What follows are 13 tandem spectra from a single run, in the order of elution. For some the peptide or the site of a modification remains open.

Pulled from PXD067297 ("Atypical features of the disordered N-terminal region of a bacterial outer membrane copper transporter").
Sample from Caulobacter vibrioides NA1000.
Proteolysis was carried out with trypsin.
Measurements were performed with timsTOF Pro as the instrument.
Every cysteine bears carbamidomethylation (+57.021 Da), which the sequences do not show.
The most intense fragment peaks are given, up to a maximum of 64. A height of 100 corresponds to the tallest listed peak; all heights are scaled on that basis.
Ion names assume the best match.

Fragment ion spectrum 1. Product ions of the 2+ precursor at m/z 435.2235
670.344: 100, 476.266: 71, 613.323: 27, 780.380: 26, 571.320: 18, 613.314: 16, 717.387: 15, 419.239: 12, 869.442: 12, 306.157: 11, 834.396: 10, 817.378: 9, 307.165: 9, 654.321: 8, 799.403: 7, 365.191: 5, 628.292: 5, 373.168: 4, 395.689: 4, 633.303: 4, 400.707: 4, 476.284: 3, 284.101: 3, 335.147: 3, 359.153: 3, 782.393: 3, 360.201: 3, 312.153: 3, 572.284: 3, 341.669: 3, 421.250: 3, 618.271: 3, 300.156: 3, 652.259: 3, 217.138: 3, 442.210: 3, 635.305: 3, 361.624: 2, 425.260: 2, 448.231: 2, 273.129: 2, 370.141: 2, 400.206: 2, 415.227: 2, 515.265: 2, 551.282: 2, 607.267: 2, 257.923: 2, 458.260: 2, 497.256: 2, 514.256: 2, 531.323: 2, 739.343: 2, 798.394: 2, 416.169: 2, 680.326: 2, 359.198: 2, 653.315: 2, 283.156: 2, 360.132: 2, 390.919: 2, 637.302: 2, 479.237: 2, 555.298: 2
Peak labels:
mz,ion
670.344,y_6
476.266,y_4
613.323,y_5
419.239,y_3
869.442,parent
306.157,y_2
307.165,y_5(2+)
365.191,internal GHGL
798.394,y_7
653.315,y_6-NH3
Proposed peptide: AQGHGLMR
Posterior probability: 99%
Close rivals: -
Matched intensity: 52%; Neutral mass: 868.432 Da

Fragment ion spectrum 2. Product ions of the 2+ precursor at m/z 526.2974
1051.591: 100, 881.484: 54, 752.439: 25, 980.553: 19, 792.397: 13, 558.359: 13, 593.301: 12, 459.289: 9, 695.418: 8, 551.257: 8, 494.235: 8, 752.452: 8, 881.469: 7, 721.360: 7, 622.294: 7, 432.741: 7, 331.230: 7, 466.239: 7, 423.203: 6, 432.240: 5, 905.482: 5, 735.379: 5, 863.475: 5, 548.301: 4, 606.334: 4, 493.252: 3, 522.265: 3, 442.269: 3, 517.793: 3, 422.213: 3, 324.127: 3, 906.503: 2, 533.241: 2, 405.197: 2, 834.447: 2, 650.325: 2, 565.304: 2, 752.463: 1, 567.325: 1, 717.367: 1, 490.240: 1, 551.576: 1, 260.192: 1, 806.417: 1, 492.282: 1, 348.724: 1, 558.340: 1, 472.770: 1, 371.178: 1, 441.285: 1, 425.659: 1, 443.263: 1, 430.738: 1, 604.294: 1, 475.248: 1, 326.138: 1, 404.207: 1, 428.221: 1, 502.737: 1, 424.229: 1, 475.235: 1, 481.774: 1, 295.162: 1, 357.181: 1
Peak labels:
mz,ion
1051.591,parent
881.484,y_8
752.439,y_7
980.553,y_9
792.397,b_8
558.359,y_5
593.301,b_6
459.289,y_4
695.418,y_6
494.235,b_5
721.360,b_7
331.230,y_3
466.239,a_5
432.240,y_8-H2O(2+)
905.482,b_9
863.475,y_8-H2O
442.269,y_4-NH3
422.213,internal GHVQ
324.127,internal EGH
565.304,a_6
481.774,y_9-H2O(2+)
Proposed peptide: AVEGHVQALK
Posterior probability: 99%
Close rivals: -
Matched intensity: 75%; Neutral mass: 1050.580 Da

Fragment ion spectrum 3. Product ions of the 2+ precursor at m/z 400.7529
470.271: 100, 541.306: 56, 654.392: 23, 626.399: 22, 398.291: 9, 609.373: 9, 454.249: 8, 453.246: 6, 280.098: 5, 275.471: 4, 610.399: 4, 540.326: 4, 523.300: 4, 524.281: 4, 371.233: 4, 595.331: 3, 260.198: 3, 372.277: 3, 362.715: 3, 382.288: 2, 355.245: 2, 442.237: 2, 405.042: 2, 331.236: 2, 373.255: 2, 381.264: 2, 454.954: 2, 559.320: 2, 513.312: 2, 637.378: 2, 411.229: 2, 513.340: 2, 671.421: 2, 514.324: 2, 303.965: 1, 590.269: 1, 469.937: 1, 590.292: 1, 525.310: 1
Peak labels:
mz,ion
470.271,b_4
541.306,b_5
654.392,b_6
626.399,a_6
453.246,b_4-NH3
523.300,b_5-H2O
524.281,b_5-NH3
260.198,y_2
355.245,b_3
331.236,y_3
513.312,a_5
637.378,b_6-NH3
Proposed peptide: RVVDALK
Posterior probability: 80%
Close rivals: -
Neutral mass: 799.491 Da

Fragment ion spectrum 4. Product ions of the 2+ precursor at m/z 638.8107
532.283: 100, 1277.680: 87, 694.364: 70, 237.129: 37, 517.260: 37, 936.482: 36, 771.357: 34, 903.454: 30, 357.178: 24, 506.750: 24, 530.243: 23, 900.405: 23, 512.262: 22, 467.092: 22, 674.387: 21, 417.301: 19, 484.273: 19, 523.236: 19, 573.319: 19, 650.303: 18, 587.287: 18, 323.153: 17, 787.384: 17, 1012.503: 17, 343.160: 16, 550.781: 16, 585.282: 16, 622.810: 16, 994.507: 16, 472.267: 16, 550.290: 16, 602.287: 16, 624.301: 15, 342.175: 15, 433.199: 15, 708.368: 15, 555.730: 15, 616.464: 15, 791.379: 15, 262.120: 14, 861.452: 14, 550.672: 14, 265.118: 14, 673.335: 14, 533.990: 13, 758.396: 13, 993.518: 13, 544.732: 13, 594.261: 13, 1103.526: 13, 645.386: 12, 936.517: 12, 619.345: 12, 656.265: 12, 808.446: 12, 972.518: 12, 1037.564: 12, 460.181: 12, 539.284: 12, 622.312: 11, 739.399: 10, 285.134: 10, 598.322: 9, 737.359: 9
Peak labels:
mz,ion
771.357,y_6
506.750,y_8(2+)
512.262,y_4
1012.503,y_8
265.118,b_2
Proposed peptide: TYLQCVEAHR
Posterior probability: 90%
Close rivals: -
Matched intensity: 9%; Neutral mass: 1275.607 Da

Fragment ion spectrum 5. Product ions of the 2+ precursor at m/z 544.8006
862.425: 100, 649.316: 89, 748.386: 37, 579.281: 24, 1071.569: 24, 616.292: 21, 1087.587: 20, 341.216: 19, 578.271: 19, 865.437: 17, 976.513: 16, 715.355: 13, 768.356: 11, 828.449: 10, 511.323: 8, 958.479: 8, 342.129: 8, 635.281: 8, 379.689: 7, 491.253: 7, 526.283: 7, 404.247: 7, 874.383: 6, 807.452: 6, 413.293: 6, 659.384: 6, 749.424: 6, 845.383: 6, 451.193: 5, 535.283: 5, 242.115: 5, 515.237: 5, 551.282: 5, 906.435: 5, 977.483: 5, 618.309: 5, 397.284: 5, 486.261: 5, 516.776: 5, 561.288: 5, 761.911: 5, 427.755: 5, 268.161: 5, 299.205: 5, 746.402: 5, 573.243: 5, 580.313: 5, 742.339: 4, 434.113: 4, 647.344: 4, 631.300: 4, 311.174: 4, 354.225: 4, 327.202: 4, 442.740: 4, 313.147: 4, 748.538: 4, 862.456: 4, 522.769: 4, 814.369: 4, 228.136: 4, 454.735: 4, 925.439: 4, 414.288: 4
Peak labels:
mz,ion
862.425,y_9
649.316,y_7
748.386,y_8
341.216,b_3
578.271,y_6
511.323,b_5
958.479,y_10-NH3
491.253,y_5
845.383,y_9-NH3
631.300,y_7-H2O
327.202,internal LNV
228.136,internal LN
Proposed peptide: ILNVASASGEK
Posterior probability: 99%
Close rivals: -
Matched intensity: 45%; Neutral mass: 1087.587 Da

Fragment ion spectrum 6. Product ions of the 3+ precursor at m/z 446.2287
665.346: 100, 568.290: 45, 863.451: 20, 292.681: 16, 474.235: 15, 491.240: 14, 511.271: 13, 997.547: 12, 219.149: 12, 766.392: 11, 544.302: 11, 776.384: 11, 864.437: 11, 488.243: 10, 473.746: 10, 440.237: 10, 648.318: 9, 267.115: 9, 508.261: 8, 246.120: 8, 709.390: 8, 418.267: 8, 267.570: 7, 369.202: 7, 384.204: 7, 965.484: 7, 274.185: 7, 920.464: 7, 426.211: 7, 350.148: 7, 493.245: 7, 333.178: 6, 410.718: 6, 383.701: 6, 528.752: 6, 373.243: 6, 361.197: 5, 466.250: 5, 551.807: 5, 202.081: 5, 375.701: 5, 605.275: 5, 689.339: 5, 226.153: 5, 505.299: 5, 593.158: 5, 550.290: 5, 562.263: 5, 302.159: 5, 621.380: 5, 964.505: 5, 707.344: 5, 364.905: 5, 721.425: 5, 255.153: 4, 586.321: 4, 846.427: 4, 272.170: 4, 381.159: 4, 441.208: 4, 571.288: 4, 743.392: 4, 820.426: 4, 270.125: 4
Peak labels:
mz,ion
665.346,y_7
568.290,y_6
863.451,y_9
474.235,b_4
491.240,internal PGAAGH
511.271,y_5
766.392,y_8
473.746,y_10-H2O(2+)
440.237,y_4
648.318,y_7-NH3
369.202,y_3
333.178,y_7(2+)
383.701,y_8(2+)
964.505,y_10
846.427,y_9-NH3
571.288,b_5
Proposed peptide: VSWTPTPGAAGHR
Posterior probability: 99%
Close rivals: -
Matched intensity: 47%; Neutral mass: 1335.664 Da

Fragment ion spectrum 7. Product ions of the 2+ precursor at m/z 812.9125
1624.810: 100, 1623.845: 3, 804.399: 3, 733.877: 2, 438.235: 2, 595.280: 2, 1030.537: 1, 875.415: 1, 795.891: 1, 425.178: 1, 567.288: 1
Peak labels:
mz,ion
1624.810,parent
804.399,parent-NH3(2+)
733.877,y_14(2+)
438.235,y_4
595.280,b_6
1030.537,y_10
425.178,b_4
567.288,a_6
Proposed peptide: ASHEGIHAAEAIAGYK
Posterior probability: 90%
Close rivals: -
Matched intensity: 96%; Neutral mass: 1623.810 Da

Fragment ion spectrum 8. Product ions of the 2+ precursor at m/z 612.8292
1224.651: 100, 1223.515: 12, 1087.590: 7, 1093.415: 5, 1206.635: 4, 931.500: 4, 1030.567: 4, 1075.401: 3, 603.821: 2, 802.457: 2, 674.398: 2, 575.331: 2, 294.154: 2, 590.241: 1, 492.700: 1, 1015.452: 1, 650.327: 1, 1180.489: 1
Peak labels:
mz,ion
1224.651,parent
1087.590,y_9
931.500,y_7
1030.567,y_8
603.821,parent-H2O(2+)
802.457,y_6
674.398,y_5
575.331,y_4
294.154,b_3
650.327,b_6
Proposed peptide: HGVEQVTIWR
Posterior probability: 99%
Close rivals: -
Matched intensity: 81%; Neutral mass: 1223.644 Da

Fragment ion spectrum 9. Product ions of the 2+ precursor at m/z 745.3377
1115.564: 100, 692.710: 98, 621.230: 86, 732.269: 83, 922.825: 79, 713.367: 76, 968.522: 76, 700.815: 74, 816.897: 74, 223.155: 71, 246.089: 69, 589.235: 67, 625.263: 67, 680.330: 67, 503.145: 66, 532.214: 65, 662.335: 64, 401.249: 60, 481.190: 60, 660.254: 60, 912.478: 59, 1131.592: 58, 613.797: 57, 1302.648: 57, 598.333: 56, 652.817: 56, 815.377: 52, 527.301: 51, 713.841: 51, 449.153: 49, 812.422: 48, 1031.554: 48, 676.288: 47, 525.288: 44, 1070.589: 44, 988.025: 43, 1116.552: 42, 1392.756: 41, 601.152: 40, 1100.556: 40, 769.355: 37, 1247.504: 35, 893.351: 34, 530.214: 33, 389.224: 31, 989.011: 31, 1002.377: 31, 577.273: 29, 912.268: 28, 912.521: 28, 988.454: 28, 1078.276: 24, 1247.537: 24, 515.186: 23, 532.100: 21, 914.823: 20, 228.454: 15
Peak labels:
mz,ion
1115.564,y_10
713.367,y_6
246.089,b_3
660.254,b_7-H2O
613.797,y_11-H2O(2+)
598.333,y_5
527.301,y_4
812.422,y_7
Proposed peptide: MGGEGM[+15.9949]VVDAPWPK
Posterior probability: 90%
Close rivals: -
Matched intensity: 18%; Neutral mass: 1488.661 Da

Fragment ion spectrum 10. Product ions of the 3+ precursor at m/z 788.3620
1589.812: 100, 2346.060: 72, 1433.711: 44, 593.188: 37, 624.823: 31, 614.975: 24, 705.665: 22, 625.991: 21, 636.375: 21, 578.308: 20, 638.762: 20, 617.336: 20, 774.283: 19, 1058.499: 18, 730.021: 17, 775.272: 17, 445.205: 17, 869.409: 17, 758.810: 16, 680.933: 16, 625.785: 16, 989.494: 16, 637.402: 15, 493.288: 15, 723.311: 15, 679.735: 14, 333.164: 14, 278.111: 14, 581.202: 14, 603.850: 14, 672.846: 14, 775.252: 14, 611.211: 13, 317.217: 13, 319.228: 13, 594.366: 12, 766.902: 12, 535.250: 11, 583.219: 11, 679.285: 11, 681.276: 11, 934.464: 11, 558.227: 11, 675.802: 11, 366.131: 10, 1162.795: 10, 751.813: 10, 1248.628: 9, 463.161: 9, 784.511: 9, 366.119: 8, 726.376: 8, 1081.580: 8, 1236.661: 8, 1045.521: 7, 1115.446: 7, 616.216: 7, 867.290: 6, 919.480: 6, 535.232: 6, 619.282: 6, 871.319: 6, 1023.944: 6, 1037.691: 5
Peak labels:
mz,ion
1589.812,y_15
1433.711,y_13
624.823,y_11(2+)
617.336,y_5
774.283,b_6
611.211,b_5
317.217,y_3
766.902,y_14(2+)
583.219,a_5
366.131,b_3
1248.628,y_11
1115.446,b_10
1023.944,b_18(2+)
Proposed peptide: SYDMNYGVNAPYASVNYHIGK
Posterior probability: 90%
Close rivals: -
Matched intensity: 29%; Neutral mass: 2362.064 Da

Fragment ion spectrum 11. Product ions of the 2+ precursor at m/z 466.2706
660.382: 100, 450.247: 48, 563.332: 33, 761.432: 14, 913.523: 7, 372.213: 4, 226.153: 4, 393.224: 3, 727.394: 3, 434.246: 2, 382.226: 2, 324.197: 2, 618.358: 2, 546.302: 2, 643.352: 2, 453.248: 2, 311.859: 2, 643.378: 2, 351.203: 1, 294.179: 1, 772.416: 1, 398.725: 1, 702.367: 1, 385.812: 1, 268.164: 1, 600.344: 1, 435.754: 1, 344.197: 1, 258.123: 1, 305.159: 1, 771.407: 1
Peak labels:
mz,ion
660.382,y_6
450.247,y_4
563.332,y_5
761.432,y_7
372.213,y_7-H2O(2+)
393.224,y_3
546.302,y_5-NH3
643.352,y_6-NH3
351.203,b_4-H2O
268.164,internal PLG
305.159,y_2-NH3
Proposed peptide: GLTPLGAFR
Posterior probability: 99%
Close rivals: -
Matched intensity: 85%; Neutral mass: 930.527 Da

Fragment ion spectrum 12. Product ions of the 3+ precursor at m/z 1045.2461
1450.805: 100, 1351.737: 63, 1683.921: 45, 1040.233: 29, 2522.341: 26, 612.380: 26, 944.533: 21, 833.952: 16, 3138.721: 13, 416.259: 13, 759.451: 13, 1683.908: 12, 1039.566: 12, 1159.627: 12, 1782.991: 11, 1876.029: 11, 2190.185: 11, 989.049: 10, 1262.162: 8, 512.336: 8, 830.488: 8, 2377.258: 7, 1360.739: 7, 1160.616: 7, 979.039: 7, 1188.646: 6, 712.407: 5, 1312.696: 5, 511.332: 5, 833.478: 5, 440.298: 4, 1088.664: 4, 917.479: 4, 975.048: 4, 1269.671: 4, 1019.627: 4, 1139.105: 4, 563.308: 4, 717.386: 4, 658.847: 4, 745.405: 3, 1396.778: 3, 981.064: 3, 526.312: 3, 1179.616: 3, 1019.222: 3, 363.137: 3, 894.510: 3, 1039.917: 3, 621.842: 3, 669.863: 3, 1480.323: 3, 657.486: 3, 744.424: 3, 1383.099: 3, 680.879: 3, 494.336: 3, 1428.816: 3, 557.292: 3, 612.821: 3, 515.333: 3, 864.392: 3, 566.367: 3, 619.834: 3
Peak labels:
mz,ion
1450.805,b_14
1351.737,b_13
1683.921,y_16
2522.341,b_24
612.380,y_6
944.533,y_9
833.952,y_16-NH3(2+)
416.259,y_4
759.451,y_7
1039.566,parent-NH3(3+)
1159.627,y_11
1782.991,y_17
1876.029,b_18
2190.185,b_21
830.488,y_8
979.039,b_19-H2O(2+)
511.332,b_5
440.298,b_4
717.386,b_14-NH3(2+)
1179.616,b_23-NH3(2+)
894.510,b_9
1480.323,b_29(2+)
515.333,y_5
619.834,b_12(2+)
Proposed peptide: RAVLAPGTQTENLVPVQTVNTNAFPVAGIR
Posterior probability: 99%
Close rivals: -
Matched intensity: 66%; Neutral mass: 3132.716 Da

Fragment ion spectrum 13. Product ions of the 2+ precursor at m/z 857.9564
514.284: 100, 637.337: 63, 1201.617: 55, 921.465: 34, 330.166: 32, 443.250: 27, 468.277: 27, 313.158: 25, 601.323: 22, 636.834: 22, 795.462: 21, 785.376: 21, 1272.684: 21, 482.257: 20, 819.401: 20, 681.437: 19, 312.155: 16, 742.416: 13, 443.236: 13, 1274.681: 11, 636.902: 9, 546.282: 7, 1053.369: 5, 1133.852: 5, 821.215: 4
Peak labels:
mz,ion
514.284,b_5
1201.617,y_12
330.166,b_3
443.250,b_4
601.323,y_12(2+)
636.834,y_13(2+)
795.462,b_8
1272.684,y_13
819.401,y_8
312.155,b_3-H2O
546.282,y_5
Proposed peptide: DTLLAPLATAMAEAQAK
Posterior probability: 90%
Close rivals: -
Matched intensity: 56%; Neutral mass: 1713.898 Da